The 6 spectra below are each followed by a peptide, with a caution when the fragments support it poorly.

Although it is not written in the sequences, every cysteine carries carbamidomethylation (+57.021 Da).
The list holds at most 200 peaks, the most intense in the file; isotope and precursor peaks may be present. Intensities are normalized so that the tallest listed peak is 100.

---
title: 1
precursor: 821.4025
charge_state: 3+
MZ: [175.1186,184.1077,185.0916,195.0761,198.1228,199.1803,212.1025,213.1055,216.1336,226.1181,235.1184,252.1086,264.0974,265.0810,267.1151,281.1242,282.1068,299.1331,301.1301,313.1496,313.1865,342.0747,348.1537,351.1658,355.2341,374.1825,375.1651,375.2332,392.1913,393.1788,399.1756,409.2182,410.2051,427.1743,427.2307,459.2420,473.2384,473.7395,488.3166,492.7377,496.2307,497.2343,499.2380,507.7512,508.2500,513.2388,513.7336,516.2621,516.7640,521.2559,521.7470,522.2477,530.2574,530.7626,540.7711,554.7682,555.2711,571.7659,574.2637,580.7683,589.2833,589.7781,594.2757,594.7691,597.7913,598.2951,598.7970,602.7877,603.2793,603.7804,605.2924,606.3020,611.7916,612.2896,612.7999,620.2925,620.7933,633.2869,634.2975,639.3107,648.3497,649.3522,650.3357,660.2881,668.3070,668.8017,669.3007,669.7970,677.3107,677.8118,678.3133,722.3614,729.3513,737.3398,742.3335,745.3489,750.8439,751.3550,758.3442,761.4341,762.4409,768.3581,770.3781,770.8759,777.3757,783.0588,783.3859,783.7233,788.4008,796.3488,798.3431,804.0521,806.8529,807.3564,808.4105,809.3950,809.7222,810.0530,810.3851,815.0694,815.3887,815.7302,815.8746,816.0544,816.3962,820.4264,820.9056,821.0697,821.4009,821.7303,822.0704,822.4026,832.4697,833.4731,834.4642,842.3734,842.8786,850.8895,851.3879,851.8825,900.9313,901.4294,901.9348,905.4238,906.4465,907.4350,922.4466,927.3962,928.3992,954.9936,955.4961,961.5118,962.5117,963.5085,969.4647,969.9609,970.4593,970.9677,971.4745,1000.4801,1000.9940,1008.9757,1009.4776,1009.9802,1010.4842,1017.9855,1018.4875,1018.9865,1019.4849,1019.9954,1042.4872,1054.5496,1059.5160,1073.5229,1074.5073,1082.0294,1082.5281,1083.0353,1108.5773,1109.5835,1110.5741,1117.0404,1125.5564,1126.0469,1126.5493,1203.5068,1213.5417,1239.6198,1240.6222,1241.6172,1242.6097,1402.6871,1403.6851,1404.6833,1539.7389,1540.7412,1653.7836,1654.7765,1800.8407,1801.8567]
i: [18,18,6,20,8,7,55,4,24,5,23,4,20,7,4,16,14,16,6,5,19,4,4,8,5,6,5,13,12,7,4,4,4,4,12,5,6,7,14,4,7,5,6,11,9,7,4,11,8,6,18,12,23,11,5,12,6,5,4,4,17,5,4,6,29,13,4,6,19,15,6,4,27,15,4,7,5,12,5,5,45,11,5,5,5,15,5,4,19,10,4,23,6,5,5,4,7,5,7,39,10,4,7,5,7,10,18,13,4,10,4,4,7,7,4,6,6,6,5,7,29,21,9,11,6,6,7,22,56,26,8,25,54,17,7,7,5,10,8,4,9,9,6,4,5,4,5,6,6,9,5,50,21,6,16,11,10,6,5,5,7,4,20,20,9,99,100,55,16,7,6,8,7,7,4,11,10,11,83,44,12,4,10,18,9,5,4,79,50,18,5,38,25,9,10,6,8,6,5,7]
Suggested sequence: NPSKPHFNHYMFEAICLSIR at M+1
Reliability: confident, 99%
Fragment matches: y1 at 175.1186, a2 at 184.1077, PS internal at 185.0916, b2-NH3 at 195.0761, SK-H2O internal at 198.1228, b2 at 212.1025, b2 13C at 213.1055, SK internal at 216.1336, PH internal at 235.1184, NH internal at 252.1086, b3-H2O at 281.1242, b3-NH3 at 282.1068, b3 at 299.1331, HY internal at 301.1301, PSK internal at 313.1865, FEA internal at 348.1537, y3 at 375.2332, HFN internal at 399.1756, b4-H2O at 409.2182, b4-NH3 at 410.2051, b4 at 427.2307, y4 at 488.3166, PHFN internal at 496.2307, b9-H2O²⁺ at 521.2559, b9-NH3²⁺ at 521.7470, b9-NH3²⁺ 13C at 522.2477, b9²⁺ at 530.2574, b9²⁺ 13C at 530.7626, b10-H2O²⁺ at 602.7877, b10-NH3²⁺ at 603.2793, b10-NH3²⁺ 13C at 603.7804, b10²⁺ at 611.7916, b10²⁺ 13C at 612.2896, b10²⁺ 13C2 at 612.7999, PHFNH internal at 633.2869, PHFNH internal 13C at 634.2975, y5 at 648.3497, y5 13C at 649.3522, b11-H2O²⁺ at 668.3070, b11-NH3²⁺ at 668.8017, b11-NH3²⁺ 13C at 669.3007, b11-NH3²⁺ 13C2 at 669.7970, b11²⁺ at 677.3107, b11²⁺ 13C at 677.8118, b11²⁺ 13C2 at 678.3133, b12-NH3²⁺ at 742.3335, b12²⁺ at 750.8439, b12²⁺ 13C at 751.3550, y6 at 761.4341, y6 13C at 762.4409, y12²⁺ at 770.3781, y12²⁺ 13C at 770.8759, y19³⁺ at 783.0588, y19³⁺ 13C at 783.3859, y19³⁺ 13C2 at 783.7233, PHFNHY internal at 796.3488, b13-NH3²⁺ at 806.8529, b13-NH3²⁺ 13C at 807.3564, b7 at 808.4105, p-H2O³⁺ at 815.0694, p³⁺ at 821.0697, p³⁺ 13C at 821.4009, p³⁺ 13C2 at 821.7303, p³⁺ 13C3 at 822.0704, y7 at 832.4697, y7 13C at 833.4731, y7 13C2 at 834.4642, b14-NH3²⁺ at 842.3734, b14-NH3²⁺ 13C at 842.8786, b14²⁺ at 850.8895, b14²⁺ 13C at 851.3879, b14²⁺ 13C2 at 851.8825, y14²⁺ at 900.9313, y14²⁺ 13C at 901.4294, y14²⁺ 13C2 at 901.9348, b8-NH3 at 905.4238, b15²⁺ at 907.4350, b8 at 922.4466, y8 at 961.5118, y8 13C at 962.5117, y8 13C2 at 963.5085, y15²⁺ at 969.4647, y15²⁺ 13C at 969.9609, y15²⁺ 13C2 at 970.4593, y15²⁺ 13C3 at 970.9677, y16-H2O²⁺ at 1008.9757, y16-NH3²⁺ at 1009.4776, y16-NH3²⁺ 13C at 1009.9802, y16-NH3²⁺ 13C2 at 1010.4842, y16²⁺ at 1017.9855, y16²⁺ 13C at 1018.4875, y16²⁺ 13C2 at 1018.9865, y16²⁺ 13C3 at 1019.4849, b9-NH3 at 1042.4872, b9 at 1059.5160, y17-NH3²⁺ at 1073.5229, y17²⁺ at 1082.0294, y17²⁺ 13C at 1082.5281, y17²⁺ 13C2 at 1083.0353, y9 at 1108.5773, y9 13C at 1109.5835, y9 13C2 at 1110.5741, y18-NH3²⁺ at 1117.0404, y18²⁺ at 1125.5564, y18²⁺ 13C at 1126.0469, y18²⁺ 13C2 at 1126.5493, y10 at 1239.6198, y10 13C at 1240.6222, y10 13C2 at 1241.6172, y10 13C3 at 1242.6097, y11 at 1402.6871, y11 13C at 1403.6851, y11 13C2 at 1404.6833, y12 at 1539.7389, y12 13C at 1540.7412, y13 at 1653.7836, y13 13C at 1654.7765, y14 at 1800.8407, y14 13C at 1801.8567

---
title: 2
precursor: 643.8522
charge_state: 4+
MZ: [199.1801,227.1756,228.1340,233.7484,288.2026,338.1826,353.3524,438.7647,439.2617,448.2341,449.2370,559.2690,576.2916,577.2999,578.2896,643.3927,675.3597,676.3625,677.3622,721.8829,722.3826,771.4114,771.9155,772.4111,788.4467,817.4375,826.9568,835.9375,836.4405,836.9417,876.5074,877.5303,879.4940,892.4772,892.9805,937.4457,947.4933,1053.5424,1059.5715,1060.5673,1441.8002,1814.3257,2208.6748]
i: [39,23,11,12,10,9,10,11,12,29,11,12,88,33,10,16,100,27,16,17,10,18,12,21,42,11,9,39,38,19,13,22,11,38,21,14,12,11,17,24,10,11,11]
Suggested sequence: IPKDILDEEKFNVELIVQCIR at M+1
Reliability: confident, 99%
Fragment matches: IL-CO internal at 199.1801, IL internal at 227.1756, VQ internal at 228.1340, y2 at 288.2026, y5²⁺ at 338.1826, y3 at 448.2341, y3 13C at 449.2370, y4-NH3 at 559.2690, y4 at 576.2916, y4 13C at 577.2999, y5 at 675.3597, y5 13C at 676.3625, y5 13C2 at 677.3622, b12²⁺ at 721.8829, b12²⁺ 13C at 722.3826, b13²⁺ at 771.4114, b13²⁺ 13C at 771.9155, b13²⁺ 13C2 at 772.4111, y6 at 788.4467, b14²⁺ at 835.9375, b14²⁺ 13C at 836.4405, b14²⁺ 13C2 at 836.9417, b15²⁺ at 892.4772, b15²⁺ 13C at 892.9805, b9 at 1053.5424, y17²⁺ at 1059.5715

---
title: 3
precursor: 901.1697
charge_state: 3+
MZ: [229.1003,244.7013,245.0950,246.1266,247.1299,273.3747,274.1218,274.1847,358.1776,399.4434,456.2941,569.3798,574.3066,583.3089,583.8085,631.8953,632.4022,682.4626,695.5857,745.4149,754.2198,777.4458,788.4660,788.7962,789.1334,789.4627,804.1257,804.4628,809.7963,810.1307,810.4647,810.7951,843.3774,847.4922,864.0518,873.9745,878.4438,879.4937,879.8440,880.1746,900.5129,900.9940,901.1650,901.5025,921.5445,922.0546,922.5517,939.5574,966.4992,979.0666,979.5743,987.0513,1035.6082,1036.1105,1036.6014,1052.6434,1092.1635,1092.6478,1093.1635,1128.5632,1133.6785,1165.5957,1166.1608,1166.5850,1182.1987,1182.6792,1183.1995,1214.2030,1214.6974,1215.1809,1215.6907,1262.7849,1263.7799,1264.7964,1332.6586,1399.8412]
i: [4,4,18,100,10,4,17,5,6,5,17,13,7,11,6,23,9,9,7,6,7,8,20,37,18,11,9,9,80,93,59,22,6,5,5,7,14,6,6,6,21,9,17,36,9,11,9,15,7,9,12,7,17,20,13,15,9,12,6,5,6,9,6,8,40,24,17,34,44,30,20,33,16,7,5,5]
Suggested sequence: CLPM(ox)ILDNKLSHPLLEQLLPALR at M+1
Reliability: confident, 99%
Fragment matches: PM(ox) internal at 245.0950, a2 at 246.1266, a2 13C at 247.1299, b2 at 274.1218, LPM(ox) internal at 358.1776, y4 at 456.2941, y5 at 569.3798, y11²⁺ at 631.8953, y11²⁺ 13C at 632.4022, y6 at 682.4626, y20³⁺ at 777.4458, y21³⁺ at 809.7963, y21³⁺ 13C at 810.1307, y21³⁺ 13C2 at 810.4647, y21³⁺ 13C3 at 810.7951, y22³⁺ at 847.4922, p-CH4SO³⁺ at 879.4937, y16²⁺ at 921.5445, y16²⁺ 13C at 922.0546, y16²⁺ 13C2 at 922.5517, y8 at 939.5574, y17²⁺ at 979.0666, y17²⁺ 13C at 979.5743, y18²⁺ at 1035.6082, y18²⁺ 13C at 1036.1105, y18²⁺ 13C2 at 1036.6014, y9 at 1052.6434, y19²⁺ at 1092.1635, y19²⁺ 13C at 1092.6478, y19²⁺ 13C2 at 1093.1635, y21-CH4SO²⁺ at 1182.1987, y21²⁺ at 1214.2030, y21²⁺ 13C at 1214.6974, y21²⁺ 13C2 at 1215.1809, y21²⁺ 13C3 at 1215.6907, y11 at 1262.7849, y11 13C at 1263.7799, y11 13C2 at 1264.7964, y12 at 1399.8412

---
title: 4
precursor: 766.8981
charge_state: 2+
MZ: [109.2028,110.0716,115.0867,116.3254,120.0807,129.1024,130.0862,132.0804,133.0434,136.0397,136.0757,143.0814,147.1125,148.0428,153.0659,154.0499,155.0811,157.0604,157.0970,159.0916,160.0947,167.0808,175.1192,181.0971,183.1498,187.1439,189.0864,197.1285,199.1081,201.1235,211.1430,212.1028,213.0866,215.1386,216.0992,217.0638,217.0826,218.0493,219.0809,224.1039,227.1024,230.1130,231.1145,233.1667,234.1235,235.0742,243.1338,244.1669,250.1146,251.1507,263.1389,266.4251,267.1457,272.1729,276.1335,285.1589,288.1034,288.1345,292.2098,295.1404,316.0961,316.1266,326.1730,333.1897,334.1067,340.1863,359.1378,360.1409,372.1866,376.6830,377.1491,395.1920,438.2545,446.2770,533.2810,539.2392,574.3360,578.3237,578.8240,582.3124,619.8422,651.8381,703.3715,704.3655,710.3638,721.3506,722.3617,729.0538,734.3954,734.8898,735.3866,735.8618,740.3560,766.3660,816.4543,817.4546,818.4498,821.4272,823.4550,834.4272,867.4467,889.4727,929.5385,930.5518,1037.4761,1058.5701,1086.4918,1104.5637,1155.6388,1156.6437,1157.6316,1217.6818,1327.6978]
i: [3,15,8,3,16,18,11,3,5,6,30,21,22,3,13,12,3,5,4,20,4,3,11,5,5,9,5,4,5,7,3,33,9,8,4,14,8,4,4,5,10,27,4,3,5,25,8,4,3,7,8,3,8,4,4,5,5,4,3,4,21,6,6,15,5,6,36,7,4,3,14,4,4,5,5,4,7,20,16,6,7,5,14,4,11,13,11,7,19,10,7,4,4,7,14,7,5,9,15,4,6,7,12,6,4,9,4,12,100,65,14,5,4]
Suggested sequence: AASM(ox)PELLEQLWK at M+1
Reliability: confident, 99%
Fragment matches: a2 at 115.0867, y1-H2O at 129.1024, y1-NH3 at 130.0862, b2 at 143.0814, y1 at 147.1125, imm(W) at 159.0916, imm(W) 13C at 160.0947, PE-CO internal at 199.1081, b3-H2O at 212.1028, EL-CO internal at 215.1386, SM(ox)-H2O internal at 217.0638, PE internal at 227.1024, b3 at 230.1130, b3 13C at 231.1145, SM(ox) internal at 235.0742, EL internal at 243.1338, y2 at 333.1897, PEL internal at 340.1863, b4-H2O at 359.1378, b4-H2O 13C at 360.1409, b4 at 377.1491, y3 at 446.2770, b6-CH4SO at 539.2392, y4 at 574.3360, y9²⁺ at 578.3237, y9²⁺ 13C at 578.8240, PELLE internal at 582.3124, y10-CH4SO²⁺ at 619.8422, y10²⁺ at 651.8381, y5 at 703.3715, y5 13C at 704.3655, PELLEQ internal at 710.3638, p-CH4SO²⁺ at 734.3954, p-CH4SO²⁺ 13C at 734.8898, p-CH4SO²⁺ 13C2 at 735.3866, y6 at 816.4543, y6 13C at 817.4546, y6 13C2 at 818.4498, y7 at 929.5385, y7 13C at 930.5518, y8 at 1058.5701, b10 at 1086.4918, y9 at 1155.6388, y9 13C at 1156.6437, y9 13C2 at 1157.6316

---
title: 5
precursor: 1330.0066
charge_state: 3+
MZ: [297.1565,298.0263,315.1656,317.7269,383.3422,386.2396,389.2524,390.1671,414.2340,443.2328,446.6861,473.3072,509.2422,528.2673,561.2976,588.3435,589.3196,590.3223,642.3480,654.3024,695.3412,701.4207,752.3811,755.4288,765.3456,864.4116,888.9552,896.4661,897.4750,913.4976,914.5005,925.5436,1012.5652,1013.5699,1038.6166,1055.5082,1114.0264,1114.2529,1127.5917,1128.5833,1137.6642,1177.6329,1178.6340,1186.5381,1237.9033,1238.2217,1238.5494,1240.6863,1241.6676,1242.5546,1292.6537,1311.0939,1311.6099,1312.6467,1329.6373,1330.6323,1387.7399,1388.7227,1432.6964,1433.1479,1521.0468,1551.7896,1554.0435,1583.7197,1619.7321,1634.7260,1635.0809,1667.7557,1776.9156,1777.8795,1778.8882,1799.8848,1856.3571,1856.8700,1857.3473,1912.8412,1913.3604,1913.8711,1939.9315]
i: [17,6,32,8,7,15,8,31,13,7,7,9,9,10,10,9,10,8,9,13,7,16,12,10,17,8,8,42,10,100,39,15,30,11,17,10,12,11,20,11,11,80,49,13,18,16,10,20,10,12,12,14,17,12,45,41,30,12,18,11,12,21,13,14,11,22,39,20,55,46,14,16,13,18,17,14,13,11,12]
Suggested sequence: none found

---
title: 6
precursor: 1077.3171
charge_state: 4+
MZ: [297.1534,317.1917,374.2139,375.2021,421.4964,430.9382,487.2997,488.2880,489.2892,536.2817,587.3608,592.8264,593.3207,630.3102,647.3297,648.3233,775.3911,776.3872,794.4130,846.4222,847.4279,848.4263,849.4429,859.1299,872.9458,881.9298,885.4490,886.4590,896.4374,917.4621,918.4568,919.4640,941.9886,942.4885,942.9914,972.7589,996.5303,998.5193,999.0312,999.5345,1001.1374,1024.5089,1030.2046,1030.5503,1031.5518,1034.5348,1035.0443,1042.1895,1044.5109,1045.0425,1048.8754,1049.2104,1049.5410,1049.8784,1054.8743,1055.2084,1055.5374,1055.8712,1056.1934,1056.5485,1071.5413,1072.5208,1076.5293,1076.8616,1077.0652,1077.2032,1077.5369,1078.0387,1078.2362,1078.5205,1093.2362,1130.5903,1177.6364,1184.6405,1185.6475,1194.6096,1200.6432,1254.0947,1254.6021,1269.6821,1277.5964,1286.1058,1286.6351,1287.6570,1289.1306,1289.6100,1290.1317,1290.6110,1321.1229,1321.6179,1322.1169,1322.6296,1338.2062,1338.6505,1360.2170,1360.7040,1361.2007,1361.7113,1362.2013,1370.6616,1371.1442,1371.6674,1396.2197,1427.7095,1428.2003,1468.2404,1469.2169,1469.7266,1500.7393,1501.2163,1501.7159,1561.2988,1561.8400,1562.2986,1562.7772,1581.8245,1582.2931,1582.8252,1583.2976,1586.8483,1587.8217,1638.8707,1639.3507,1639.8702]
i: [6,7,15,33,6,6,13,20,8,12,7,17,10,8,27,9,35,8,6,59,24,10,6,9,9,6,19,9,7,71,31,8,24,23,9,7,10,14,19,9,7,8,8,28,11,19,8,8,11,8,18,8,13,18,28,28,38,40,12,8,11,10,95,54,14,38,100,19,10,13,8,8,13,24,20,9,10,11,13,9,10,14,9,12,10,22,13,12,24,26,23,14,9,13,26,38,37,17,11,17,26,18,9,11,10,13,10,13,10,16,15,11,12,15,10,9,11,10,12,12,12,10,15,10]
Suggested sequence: no reliable match

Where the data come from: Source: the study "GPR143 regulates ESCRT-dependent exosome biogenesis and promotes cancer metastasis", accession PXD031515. Source organism: Homo sapiens. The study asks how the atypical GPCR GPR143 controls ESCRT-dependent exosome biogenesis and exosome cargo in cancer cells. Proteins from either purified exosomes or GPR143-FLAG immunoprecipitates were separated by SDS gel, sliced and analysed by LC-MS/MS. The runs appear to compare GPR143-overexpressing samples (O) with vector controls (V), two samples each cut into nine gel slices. Mass spectrometer used: Q Exactive.